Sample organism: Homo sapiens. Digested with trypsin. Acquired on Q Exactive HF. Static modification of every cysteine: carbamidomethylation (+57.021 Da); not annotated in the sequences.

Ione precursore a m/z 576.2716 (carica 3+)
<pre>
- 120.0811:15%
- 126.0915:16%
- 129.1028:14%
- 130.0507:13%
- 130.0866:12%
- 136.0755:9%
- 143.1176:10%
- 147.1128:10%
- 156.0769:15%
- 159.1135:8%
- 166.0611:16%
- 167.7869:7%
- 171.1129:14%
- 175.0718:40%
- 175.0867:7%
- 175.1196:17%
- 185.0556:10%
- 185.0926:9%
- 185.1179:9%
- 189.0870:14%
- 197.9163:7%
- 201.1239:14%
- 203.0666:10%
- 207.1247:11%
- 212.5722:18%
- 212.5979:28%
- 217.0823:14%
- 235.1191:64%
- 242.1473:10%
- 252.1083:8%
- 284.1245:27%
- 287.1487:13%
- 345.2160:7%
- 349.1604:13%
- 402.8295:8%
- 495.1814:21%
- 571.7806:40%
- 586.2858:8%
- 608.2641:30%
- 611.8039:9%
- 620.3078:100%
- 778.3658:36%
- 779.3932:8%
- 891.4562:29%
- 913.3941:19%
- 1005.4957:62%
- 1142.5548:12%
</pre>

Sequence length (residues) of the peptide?
Its length is 14 residues.

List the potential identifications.
DSVADPHNLK[+42.0106]ICCR (prob. 99%)

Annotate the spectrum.
y1 = 175.1196 | y3 = 495.1814 | y4 = 608.2641 | y5 = 778.3658 | y6 = 891.4562 | y7 = 1005.4957 | y8 = 1142.5548 | y8(2+) = 571.7806 | y9(2+) = 620.3078 | b2 = 203.0666 | b2-H2O = 185.0556 | b3-H2O = 284.1245 | a2 = 175.0718 | VA internal = 171.1129 | PH-CO internal = 207.1247 | PH internal = 235.1191 | HN internal = 252.1083 | PHN internal = 349.1604 | imm. K(ac)-NH3 = 126.0915 | imm. K(ac) = 143.1176

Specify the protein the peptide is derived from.
Oxaloacetate tautomerase FAHD2B, mitochondrial (FAHD2B, Q6P2I3), residues 225 to 238 (shared; other genes: 1).

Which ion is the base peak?
The peak at m/z 620.3078 is assigned to y9(2+), which represents the last 9 residues (PHNLKICCR), charge 2+.

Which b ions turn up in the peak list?
b2.